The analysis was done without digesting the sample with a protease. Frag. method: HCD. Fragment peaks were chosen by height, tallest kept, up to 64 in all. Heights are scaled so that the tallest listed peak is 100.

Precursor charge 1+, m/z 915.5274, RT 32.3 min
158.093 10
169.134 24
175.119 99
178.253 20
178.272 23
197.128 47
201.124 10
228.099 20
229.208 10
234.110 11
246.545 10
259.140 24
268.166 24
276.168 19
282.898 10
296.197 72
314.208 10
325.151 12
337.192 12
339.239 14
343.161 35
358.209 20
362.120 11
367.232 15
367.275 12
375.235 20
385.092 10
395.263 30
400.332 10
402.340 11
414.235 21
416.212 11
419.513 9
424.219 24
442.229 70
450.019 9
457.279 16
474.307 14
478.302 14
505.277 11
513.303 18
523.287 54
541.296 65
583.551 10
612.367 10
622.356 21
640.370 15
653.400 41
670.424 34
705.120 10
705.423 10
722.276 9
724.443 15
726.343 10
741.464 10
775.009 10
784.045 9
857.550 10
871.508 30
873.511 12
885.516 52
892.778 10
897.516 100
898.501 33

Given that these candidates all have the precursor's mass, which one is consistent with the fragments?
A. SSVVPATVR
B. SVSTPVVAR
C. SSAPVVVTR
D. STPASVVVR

Answer: C

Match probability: 99%
Fragment annotation:
internal PV-CO 169.134
y1+ 175.119
internal PV 197.128
internal VT 201.124
internal APV 268.166
y2+ 276.168
internal PVV 296.197
b4-H2O+ 325.151
b4+ 343.161
internal APVV 367.232
y3+ 375.235
internal PVVV 395.263
a5+ 414.235
b5-H2O+ 424.219
b5+ 442.229
y4-NH3+ 457.279
y4+ 474.307
a6+ 513.303
b6-H2O+ 523.287
b6+ 541.296
b7-H2O+ 622.356
b7+ 640.370
y6-NH3+ 653.400
y6+ 670.424
y7-NH3+ 724.443
y7+ 741.464
parent-H2O+ 897.516
parent-NH3+ 898.501